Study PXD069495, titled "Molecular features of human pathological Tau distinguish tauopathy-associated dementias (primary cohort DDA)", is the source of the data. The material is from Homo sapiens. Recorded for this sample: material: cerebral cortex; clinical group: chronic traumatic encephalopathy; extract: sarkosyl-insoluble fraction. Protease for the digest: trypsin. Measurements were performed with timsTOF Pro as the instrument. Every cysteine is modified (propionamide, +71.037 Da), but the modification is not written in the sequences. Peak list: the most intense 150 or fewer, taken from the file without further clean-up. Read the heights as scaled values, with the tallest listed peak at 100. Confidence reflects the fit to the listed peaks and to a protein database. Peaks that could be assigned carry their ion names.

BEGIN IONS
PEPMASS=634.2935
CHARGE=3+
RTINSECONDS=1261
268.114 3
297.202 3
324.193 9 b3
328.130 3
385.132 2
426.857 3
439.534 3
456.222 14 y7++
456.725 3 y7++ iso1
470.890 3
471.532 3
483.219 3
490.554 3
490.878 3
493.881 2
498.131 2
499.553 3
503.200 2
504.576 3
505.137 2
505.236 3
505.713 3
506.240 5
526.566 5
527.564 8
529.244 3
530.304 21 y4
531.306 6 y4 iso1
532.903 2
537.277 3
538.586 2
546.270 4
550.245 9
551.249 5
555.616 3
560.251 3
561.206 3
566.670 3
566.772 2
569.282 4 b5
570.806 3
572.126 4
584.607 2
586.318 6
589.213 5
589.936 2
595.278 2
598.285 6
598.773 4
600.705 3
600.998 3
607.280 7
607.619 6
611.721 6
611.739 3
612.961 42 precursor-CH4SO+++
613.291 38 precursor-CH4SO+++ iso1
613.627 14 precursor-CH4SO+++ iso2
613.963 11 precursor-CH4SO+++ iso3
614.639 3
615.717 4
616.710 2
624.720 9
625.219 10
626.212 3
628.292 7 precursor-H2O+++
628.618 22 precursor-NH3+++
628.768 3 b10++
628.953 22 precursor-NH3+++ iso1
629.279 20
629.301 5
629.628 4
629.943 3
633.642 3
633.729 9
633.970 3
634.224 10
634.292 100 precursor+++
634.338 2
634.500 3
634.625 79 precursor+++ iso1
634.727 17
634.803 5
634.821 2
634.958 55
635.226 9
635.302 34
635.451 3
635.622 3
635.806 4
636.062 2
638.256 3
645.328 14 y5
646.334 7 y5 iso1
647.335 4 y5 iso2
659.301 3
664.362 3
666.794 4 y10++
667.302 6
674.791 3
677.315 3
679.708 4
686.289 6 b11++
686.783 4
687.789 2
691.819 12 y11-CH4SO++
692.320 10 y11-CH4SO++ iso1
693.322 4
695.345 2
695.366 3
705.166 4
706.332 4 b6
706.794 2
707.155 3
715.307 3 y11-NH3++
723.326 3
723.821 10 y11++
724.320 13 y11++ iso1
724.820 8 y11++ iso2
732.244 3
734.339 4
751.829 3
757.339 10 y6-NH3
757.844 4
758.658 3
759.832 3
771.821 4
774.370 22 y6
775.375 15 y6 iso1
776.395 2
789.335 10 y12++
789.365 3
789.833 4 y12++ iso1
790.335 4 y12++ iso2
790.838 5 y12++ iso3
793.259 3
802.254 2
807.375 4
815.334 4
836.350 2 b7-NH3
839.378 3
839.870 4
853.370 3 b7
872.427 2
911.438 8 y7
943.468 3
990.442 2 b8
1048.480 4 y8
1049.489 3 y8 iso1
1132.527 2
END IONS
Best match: [-17.0265]-QLVMNHM[+15.9949]HHEDQQVR (near certain, 99%)
Modified residues: cyclisation to pyroglutamate on the N-terminus and oxidation on M7; Error: +6.2 ppm; Explained intensity: 53%; Backbone bonds with an ion: 9 of 14; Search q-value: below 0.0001; Protein match: V-type proton ATPase subunit H (ATP6V1H, Q9UI12); Taxon: Homo sapiens; Measured neutral mass: 1899.859 Da